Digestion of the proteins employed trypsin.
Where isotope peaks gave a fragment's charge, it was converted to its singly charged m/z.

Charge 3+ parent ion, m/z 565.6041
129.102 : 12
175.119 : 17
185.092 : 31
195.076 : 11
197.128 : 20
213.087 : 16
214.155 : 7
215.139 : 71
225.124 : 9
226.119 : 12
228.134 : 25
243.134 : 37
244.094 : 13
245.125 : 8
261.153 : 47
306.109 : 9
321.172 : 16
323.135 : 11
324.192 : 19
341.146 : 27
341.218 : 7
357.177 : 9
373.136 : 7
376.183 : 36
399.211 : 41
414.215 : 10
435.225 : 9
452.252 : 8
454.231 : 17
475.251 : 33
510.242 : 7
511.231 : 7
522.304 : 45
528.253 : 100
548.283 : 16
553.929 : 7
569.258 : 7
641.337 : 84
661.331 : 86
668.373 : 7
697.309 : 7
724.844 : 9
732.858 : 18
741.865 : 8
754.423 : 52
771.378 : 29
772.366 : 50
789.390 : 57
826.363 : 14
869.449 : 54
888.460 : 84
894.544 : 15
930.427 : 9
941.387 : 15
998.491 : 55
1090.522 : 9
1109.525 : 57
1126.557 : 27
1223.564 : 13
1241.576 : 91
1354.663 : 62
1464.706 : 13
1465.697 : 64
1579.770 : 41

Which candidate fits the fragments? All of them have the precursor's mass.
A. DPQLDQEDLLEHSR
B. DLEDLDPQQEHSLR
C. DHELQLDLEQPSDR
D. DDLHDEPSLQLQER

DPQLDQEDLLEHSR, choice A.

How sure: 99%
What each peak is:
ion	m/z
y4+	528.253
y10+	1241.576
y5+	641.337
internal LE-CO	215.139
y12-NH3+	1465.697
y11+	1354.663
y9-NH3+	1109.525
y8+	998.491
y7+	869.449
y6+	754.423
y3+	399.211
y13+	1579.770
internal LE	243.134
a2+	185.092
y9+	1126.557
b3+	341.146
y12-H2O++	732.858
y1+	175.119
b4+	454.231
y5++	321.172
b2+	213.087
b8+	941.387
b7+	826.363
y10-H2O+	1223.564
y12-H2O+	1464.706
internal DQ	244.094
internal PQ	226.119
b3-H2O+	323.135
b2-H2O+	195.076
y7++	435.225
internal QLD	357.177
internal LE-H2O	225.124
y12++	741.865
y2-NH3+	245.125
b5+	569.258
internal DQE	373.136
b6+	697.309
y4-NH3+	511.231
y4-H2O+	510.242